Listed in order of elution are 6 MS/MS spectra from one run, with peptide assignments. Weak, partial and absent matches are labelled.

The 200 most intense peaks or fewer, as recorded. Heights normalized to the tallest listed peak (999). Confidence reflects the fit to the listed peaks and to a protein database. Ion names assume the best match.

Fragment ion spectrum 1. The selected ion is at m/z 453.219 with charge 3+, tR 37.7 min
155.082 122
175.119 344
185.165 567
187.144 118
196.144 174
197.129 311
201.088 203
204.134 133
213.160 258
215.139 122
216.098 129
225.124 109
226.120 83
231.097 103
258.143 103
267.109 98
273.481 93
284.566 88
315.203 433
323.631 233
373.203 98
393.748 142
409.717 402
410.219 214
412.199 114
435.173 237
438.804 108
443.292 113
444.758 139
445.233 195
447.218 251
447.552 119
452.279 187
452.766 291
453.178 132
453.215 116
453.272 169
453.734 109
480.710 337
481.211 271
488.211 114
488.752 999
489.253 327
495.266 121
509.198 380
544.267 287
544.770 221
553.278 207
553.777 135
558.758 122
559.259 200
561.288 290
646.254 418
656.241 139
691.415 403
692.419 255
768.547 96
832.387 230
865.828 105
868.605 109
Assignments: 175.119 -> y1 +R | 509.198 -> y3 +C[+71.0371]C[+57.0215] | 646.254 -> y4 +H | 323.631 -> y4^2+ | 480.710 -> y7^2+ +TNV | 558.758 -> y9^2+ +GV | 225.124 -> b2-NH3 | 447.218 -> p-H2O^3+ | 258.143 -> internal-GVT | 447.552 -> p-H2O^3+ M+1 | 481.211 -> y7^2+ M+1
Assignment: QLGVTNVHC[+71.0371]C[+57.0215]R
Certainty: very likely, 90%
Next best: nothing close
Chemical formula: C54H92N20O17S2 | Theoretical neutral mass: 1356.6391 Da | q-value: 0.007 | From protein: CoB--CoM heterodisulfide reductase iron-sulfur subunit A family protein (ENJ61_02095, A0A7C5Q1K0) | Residues: 171-181

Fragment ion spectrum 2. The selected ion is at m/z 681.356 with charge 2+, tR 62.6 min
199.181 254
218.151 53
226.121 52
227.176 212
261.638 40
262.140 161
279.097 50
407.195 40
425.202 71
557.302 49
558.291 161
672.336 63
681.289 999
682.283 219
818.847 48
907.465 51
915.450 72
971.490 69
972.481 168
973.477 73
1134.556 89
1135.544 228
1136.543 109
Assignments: 218.151 -> y2 +AK | 558.291 -> y5 +PQN[+0.9840] | 672.336 -> y6 +N | 915.450 -> y9 +GSV | 972.481 -> y10 +G | 1135.544 -> y11 +Y | 227.176 -> b2 +IL | 199.181 -> a2 | 226.121 -> internal-PQ | 973.477 -> y10 M+1 | 1136.543 -> y11 M+1
Assignment: ILYGGSVNPQN[+0.9840]AK
Certainty: very likely, 85%
Next best: ILYGGSVNPQ[+0.9840]NAK [long shot, 5%]
Too few site-determining ions to place the modification firmly.
Chemical formula: C60H96N16O20 | Theoretical neutral mass: 1360.6987 Da | From protein: Triosephosphate isomerase (tpiA, O66686) | Residues: 205-217

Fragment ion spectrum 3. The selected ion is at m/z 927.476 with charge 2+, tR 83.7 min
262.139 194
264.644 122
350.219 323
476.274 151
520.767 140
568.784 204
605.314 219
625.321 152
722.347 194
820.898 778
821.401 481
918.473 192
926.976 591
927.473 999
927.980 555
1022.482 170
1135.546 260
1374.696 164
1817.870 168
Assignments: 262.139 -> y2 +DK | 476.274 -> y4 +TL | 605.314 -> y5 +E | 1374.696 -> y11 | 820.898 -> y13^2+ +HE | 350.219 -> b3 +VIH | 722.347 -> b6 +ENE | 1022.482 -> b8 +HY | 1135.546 -> b9 +I | 918.473 -> p-NH3^2+ | 926.976 -> p^2+ | 821.401 -> y13^2+ M+1 | 927.473 -> p^2+ M+1 | 927.980 -> p^2+ M+2
Assignment: VIHENEHYIIETLDK at M+1
Certainty: near certain, 99%
Next best: nothing close
Chemical formula: C83H129N21O27 | Theoretical neutral mass: 1851.9367 Da | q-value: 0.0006 | From protein: Metallophosphoesterase TT1561-like domain-containing protein (aq_1956, O67769) | Residues: 66-80

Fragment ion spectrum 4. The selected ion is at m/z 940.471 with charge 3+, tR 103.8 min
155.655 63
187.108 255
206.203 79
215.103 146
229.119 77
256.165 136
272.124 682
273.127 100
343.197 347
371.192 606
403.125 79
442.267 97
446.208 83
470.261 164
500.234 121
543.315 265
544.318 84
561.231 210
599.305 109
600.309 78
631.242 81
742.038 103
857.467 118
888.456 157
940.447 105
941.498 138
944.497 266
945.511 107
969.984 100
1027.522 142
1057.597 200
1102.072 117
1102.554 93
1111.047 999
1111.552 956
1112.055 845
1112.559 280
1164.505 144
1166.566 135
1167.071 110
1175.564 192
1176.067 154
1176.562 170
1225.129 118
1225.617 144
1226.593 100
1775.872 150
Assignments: 543.315 -> y5 | 857.467 -> y8 +GEK | 944.497 -> y9 +S | 1057.597 -> y10 +I | 1775.872 -> y17 | 888.456 -> y17^2+ | 969.984 -> y18^2+ +Y | 1111.047 -> y21^2+ +PAN | 1175.564 -> y22^2+ +E | 1225.129 -> y23^2+ +V | 215.103 -> b2 +DV | 272.124 -> b3 +G | 371.192 -> b4 +V | 470.261 -> b5 +V | 599.305 -> b6 +E | 1102.554 -> y21-NH3^2+ | 1166.566 -> y22-H2O^2+ | 187.108 -> a2 | 343.197 -> a4 | 442.267 -> a5 | 229.119 -> internal-VE | 256.165 -> internal-VGV | 561.231 -> internal-PANYN[+0.9840] | 273.127 -> b3 M+1 | 544.318 -> y5 M+1 | 600.309 -> b6 M+1 | 1111.552 -> y21^2+ M+1 | 1112.055 -> y21^2+ M+2 | 1112.559 -> y21^2+ M+3 | 1167.071 -> y22-H2O^2+ M+1 | 1176.067 -> y22^2+ M+1 | 1176.562 -> y22^2+ M+2
Assignment: DVGVVEPANYN[+0.9840]SSTQTVISGEKPAVEK
Certainty: likely, 65%
Next best: DVGVVEPANYNSSTQ[+0.9840]TVISGEKPAVEK [long shot, 15%]
Too few site-determining ions to place the modification firmly.

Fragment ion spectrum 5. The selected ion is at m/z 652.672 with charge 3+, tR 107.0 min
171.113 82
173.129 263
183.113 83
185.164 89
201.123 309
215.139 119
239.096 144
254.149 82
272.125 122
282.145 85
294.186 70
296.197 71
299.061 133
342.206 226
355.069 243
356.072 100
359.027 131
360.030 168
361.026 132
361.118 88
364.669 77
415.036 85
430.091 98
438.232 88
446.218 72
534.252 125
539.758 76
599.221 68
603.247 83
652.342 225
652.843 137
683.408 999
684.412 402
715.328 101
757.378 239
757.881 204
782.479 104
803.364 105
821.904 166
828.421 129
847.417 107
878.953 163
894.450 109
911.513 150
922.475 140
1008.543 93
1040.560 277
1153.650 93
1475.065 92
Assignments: 683.408 -> y6 | 342.206 -> y6^2+ | 782.479 -> y7 +V | 911.513 -> y8 +E | 1040.560 -> y9 +E | 1153.650 -> y10 +I | 757.378 -> y14^2+ | 821.904 -> y15^2+ +E | 201.123 -> b2 +LS | 803.364 -> b8 | 183.113 -> b2-H2O | 296.197 -> b3-H2O | 847.417 -> b16-NH3^2+ | 173.129 -> a2 | 361.118 -> internal-GGMD | 438.232 -> internal-PPDK | 684.412 -> y6 M+1 | 757.881 -> y14^2+ M+1
Assignment: LSLEGGMDIEEVPPDKVK
Certainty: very likely, 90%
Next best: nothing close
Chemical formula: C85H142N20O30S | Theoretical neutral mass: 1954.9921 Da | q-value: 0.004 | From protein: Succinyl-CoA ligase beta subunit (sucC1, O67330) | Residues: 118-135

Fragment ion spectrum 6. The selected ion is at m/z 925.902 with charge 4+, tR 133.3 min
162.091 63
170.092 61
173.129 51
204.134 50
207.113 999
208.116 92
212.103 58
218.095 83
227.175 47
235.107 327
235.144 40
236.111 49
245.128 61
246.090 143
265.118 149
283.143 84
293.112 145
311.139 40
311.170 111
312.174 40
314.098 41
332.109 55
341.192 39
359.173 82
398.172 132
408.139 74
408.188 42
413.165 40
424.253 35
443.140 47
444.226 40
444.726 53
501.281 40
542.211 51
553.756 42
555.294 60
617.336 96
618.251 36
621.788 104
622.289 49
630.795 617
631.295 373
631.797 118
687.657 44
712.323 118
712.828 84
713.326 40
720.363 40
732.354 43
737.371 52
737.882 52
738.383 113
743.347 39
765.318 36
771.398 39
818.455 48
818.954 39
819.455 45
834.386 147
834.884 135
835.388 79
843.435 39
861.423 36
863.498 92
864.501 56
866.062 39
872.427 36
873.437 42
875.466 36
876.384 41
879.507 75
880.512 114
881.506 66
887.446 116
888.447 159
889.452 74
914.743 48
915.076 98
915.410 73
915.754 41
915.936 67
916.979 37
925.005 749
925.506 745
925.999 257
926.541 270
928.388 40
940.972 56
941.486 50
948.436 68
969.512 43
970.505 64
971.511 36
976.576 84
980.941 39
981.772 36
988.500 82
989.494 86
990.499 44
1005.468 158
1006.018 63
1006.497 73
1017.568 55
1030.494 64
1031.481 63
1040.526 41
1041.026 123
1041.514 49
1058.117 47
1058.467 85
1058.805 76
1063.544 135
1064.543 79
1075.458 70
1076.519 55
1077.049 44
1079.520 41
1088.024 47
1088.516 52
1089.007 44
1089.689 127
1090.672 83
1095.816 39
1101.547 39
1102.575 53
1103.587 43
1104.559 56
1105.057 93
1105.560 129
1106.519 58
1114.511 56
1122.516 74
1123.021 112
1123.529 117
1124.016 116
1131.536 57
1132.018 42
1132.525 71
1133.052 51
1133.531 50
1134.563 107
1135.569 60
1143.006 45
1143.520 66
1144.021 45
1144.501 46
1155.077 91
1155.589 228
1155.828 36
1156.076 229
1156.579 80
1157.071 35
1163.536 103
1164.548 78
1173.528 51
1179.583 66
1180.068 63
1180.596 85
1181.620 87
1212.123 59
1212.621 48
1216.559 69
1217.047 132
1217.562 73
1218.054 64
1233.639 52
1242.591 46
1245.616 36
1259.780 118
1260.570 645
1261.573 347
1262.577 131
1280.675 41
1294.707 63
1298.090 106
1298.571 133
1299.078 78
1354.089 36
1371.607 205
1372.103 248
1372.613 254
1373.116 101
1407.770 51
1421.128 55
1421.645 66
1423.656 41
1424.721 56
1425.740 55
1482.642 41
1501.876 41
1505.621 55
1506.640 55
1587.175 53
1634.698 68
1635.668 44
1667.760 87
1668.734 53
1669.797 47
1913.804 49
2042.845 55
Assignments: 204.134 -> y2 +GK | 617.336 -> y6 | 732.354 -> y7 +D | 948.436 -> y9 +SE | 1005.468 -> y10 +G | 1106.519 -> y11 +T | 553.756 -> y11^2+ | 1163.536 -> y12 +G | 1260.570 -> y13 +P | 630.795 -> y13^2+ | 1423.656 -> y14 +Y | 712.323 -> y14^2+ | 1667.760 -> y16 +PF | 834.386 -> y16^2+ | 1143.006 -> y21^2+ | 1216.559 -> y22^2+ +F | 1298.090 -> y23^2+ +Y | 1371.607 -> y24^2+ +F | 914.743 -> y24^3+ | 1421.128 -> y25^2+ +V | 1058.117 -> y28^3+ +DDT | 235.107 -> b2 +SF | 398.172 -> b3 +Y | 1242.591 -> y13-H2O | 621.788 -> y13-H2O^2+ | 207.113 -> a2 | 314.098 -> internal-DDT-H2O | 332.109 -> internal-DDT | 408.139 -> internal-YED | 408.188 -> internal-YPF | 208.116 -> a2 M+1 | 236.111 -> b2 M+1 | 622.289 -> y13-H2O^2+ M+1 | 631.295 -> y13^2+ M+1 | 631.797 -> y13^2+ M+2 | 712.828 -> y14^2+ M+1 | 713.326 -> y14^2+ M+2 | 834.884 -> y16^2+ M+1 | 835.388 -> y16^2+ M+2 | 915.076 -> y24^3+ M+1 | 915.410 -> y24^3+ M+2 | 1164.548 -> y12 M+1 | 1261.573 -> y13 M+1 | 1262.577 -> y13 M+2 | 1372.103 -> y24^2+ M+1 | 1372.613 -> y24^2+ M+2 | 1373.116 -> y24^2+ M+3
Assignment: SFYEDDTVFYFSTHEYPFYPGTGSEDERGAGK at M+2
Certainty: near certain, 99%
Next best: nothing close
Chemical formula: C169H224N38O57 | Theoretical neutral mass: 3697.5798 Da | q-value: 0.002 | From protein: Acetoin utilization protein (acuC2, O67877) | Residues: 172-203

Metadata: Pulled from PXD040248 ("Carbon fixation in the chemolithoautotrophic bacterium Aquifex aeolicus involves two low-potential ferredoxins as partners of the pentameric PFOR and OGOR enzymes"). Source species: Aquifex aeolicus. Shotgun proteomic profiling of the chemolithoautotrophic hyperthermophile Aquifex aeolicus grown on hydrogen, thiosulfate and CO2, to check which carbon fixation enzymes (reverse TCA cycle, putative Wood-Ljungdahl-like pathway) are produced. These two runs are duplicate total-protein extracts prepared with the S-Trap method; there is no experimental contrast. Cells lysed, total soluble and membrane proteins solubilised in 5% SDS, trypsin digested on S-Trap micro columns; nano-LC C18 (EASY-spray) on Q Exactive Plus, top-10 data-dependent acquisition, Proteome Discoverer/Sequest search. Sample details: strain: VF5; material: cells; medium: SME mineral medium with H2/CO2 and thiosulfate; time: late exponential phase; extract: soluble fraction. Proteins were cut into peptides with trypsin. How were the ions fragmented? By HCD.